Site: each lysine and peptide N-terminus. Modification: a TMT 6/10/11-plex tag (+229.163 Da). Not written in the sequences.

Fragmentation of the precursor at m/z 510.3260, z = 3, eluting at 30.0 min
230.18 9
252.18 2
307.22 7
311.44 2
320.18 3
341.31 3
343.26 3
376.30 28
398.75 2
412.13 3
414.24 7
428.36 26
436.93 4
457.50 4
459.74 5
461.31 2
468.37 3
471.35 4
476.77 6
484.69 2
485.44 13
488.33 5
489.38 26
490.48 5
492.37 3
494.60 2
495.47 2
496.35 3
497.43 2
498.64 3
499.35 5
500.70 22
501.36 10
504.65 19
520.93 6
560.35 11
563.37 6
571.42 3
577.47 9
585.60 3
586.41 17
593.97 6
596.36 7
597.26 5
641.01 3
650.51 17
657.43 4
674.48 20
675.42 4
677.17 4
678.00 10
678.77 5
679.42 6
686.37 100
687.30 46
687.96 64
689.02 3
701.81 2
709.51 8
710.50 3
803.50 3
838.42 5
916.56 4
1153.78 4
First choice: LNRIENALK
How sure: secure
Modifications: only the fixed ones | Calculated monoisotopic mass: 1527.9503 Da | Backbone bonds with an ion: 8 of 8 | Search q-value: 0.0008 | Protein match: Signal recognition particle subunit SRP72 (SRP72, O76094) | Protein positions: 91-99 | Protein's organism: Homo sapiens
Ions assigned:
  343.26 b1
  376.30 y1
  428.36 b5²⁺
  457.50 b2
  471.35 y2-H2O
  485.44 b6²⁺
  489.38 y2
  490.48 y2 M+1
  504.65 precursor-H2O³⁺
  520.93 b7²⁺
  560.35 y3
  577.47 b8²⁺
  593.97 y8²⁺
  596.36 b3-NH3
  674.48 y4
  675.42 y4 M+1
  803.50 y5
  916.56 y6
  1153.78 b8

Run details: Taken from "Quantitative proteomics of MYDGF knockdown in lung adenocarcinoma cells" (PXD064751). The sample under study is from Homo sapiens. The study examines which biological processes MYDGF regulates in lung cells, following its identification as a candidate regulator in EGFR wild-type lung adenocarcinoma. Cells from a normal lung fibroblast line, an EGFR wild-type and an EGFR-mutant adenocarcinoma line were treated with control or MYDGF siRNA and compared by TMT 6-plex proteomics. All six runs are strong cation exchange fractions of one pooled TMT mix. Cleavage enzyme: trypsin. How were the spectra acquired? On Orbitrap Fusion Lumos, using CID. Fragment masses are of low resolution, good to about 0.5 m/z.